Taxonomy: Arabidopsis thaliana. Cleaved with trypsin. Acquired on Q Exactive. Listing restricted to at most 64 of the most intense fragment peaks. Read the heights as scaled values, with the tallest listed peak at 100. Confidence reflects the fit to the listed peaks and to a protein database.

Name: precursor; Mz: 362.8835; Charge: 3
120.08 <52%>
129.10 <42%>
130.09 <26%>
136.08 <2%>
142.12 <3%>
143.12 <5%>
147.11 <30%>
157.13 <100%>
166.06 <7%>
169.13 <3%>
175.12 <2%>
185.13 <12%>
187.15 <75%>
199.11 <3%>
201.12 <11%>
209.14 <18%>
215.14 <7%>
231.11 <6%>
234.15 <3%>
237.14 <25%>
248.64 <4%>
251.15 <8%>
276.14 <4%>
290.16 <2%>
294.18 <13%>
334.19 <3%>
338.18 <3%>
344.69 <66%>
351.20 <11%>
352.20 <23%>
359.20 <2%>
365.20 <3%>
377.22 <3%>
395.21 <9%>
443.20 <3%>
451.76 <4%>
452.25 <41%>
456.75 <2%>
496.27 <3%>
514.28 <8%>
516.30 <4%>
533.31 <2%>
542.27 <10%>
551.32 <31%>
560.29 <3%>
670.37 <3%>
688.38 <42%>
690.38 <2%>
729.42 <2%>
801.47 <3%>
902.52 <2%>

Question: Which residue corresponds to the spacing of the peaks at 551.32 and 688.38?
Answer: Observed difference: 137.06. Matching residue: histidine (H). Residue mass: 137.06.

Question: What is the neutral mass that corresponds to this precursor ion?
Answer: 1085.629 Da, obtained as 3 × (m/z − 1.00728).

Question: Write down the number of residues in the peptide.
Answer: Peptide length = 10 residues.

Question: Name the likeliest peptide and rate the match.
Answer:
- AITIHVTGFK 99%

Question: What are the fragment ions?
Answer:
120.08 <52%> Imm-F
129.10 <42%> y1-H2O
130.09 <26%> y1-NH3
136.08 <2%> unknown
142.12 <3%> unknown
143.12 <5%> unknown
147.11 <30%> y1
157.13 <100%> a2
166.06 <7%> unknown
169.13 <3%> unknown
175.12 <2%> unknown
185.13 <12%> b2
187.15 <75%> int(IT-CO)
199.11 <3%> unknown
201.12 <11%> int(VT)
209.14 <18%> int(HV-CO)
215.14 <7%> int(IT)
231.11 <6%> unknown
234.15 <3%> unknown
237.14 <25%> int(HV)
248.64 <4%> unknown
251.15 <8%> int(IH)
276.14 <4%> unknown
290.16 <2%> unknown
294.18 <13%> y2
334.19 <3%> int(TIH-H2O)
338.18 <3%> int(HVT)
344.69 <66%> y6(2+)
351.20 <11%> y3
352.20 <23%> int(TIH)
359.20 <2%> unknown
365.20 <3%> unknown
377.22 <3%> unknown
395.21 <9%> int(HVTG)
443.20 <3%> unknown
451.76 <4%> y8(2+)
452.25 <41%> y4
456.75 <2%> unknown
496.27 <3%> unknown
514.28 <8%> unknown
516.30 <4%> unknown
533.31 <2%> y5-H2O
542.27 <10%> unknown
551.32 <31%> y5
560.29 <3%> unknown
670.37 <3%> y6-H2O
688.38 <42%> y6
690.38 <2%> unknown
729.42 <2%> unknown
801.47 <3%> y7
902.52 <2%> y8